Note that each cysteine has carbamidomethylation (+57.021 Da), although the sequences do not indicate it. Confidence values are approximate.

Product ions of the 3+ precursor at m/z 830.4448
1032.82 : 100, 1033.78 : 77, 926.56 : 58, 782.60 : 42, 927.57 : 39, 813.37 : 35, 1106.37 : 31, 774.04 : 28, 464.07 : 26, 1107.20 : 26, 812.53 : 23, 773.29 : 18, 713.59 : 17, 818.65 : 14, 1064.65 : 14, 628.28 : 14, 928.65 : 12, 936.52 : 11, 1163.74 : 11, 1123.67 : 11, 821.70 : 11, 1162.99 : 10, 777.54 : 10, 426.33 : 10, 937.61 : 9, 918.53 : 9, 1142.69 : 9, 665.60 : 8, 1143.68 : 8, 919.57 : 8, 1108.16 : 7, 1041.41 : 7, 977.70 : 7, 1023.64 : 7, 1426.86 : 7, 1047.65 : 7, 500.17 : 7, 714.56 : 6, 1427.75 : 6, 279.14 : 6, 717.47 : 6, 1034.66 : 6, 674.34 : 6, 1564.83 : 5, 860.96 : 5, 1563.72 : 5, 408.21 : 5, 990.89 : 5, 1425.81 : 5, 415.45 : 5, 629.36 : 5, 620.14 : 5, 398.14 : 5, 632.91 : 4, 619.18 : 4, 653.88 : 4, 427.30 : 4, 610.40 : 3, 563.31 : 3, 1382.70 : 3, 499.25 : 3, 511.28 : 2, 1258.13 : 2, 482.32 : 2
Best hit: [Formyl]-HLFPNWIKPADSEPPPLLVYK
ID confidence: 0.80
Neutral mass: 2488.313 Da
Fragment annotation:
1032.82 : 100 "y18++", 1033.78 : 77 "?", 926.56 : 58 "y8", 782.60 : 42 "b13++", 927.57 : 39 "y8 iso1", 813.37 : 35 "?", 1106.37 : 31 "y19++", 774.04 : 28 "?", 464.07 : 26 "y8++", 1107.20 : 26 "?", 812.53 : 23 "y7-NH3", 773.29 : 18 "b13-H2O++", 713.59 : 17 "y13++", 818.65 : 14 "?", 1064.65 : 14 "b8", 628.28 : 14 "?", 928.65 : 12 "?", 936.52 : 11 "b7", 1163.74 : 11 "?", 1123.67 : 11 "?", 821.70 : 11 "?", 1162.99 : 10 "y20++", 777.54 : 10 "y14++", 426.33 : 10 "b3", 937.61 : 9 "?", 918.53 : 9 "?", 1142.69 : 9 "y10", 665.60 : 8 "?", 1143.68 : 8 "?", 919.57 : 8 "?", 1108.16 : 7 "?", 1041.41 : 7 "b18++", 977.70 : 7 "?", 1023.64 : 7 "y18-H2O++", 1426.86 : 7 "?", 1047.65 : 7 "b8-NH3", 500.17 : 7 "?", 714.56 : 6 "?", 1427.75 : 6 "?", 279.14 : 6 "b2", 717.47 : 6 "?", 1034.66 : 6 "?", 674.34 : 6 "b11++", 1564.83 : 5 "b13 iso1", 860.96 : 5 "?", 1563.72 : 5 "b13", 408.21 : 5 "b3-H2O", 990.89 : 5 "?", 1425.81 : 5 "y13", 415.45 : 5 "y7++", 629.36 : 5 "?", 620.14 : 5 "?", 398.14 : 5 "a3", 632.91 : 4 "?", 619.18 : 4 "?", 653.88 : 4 "?", 427.30 : 4 "b3 iso1", 610.40 : 3 "?", 563.31 : 3 "?", 1382.70 : 3 "?", 499.25 : 3 "?", 511.28 : 2 "?", 1258.13 : 2 "?", 482.32 : 2 "?"

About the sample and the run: The biological material was derived from Arabidopsis thaliana. Protease used: trypsin. Which instrument? LTQ Orbitrap Velos. Fragments were measured at unit resolution, so match them within 0.5 m/z.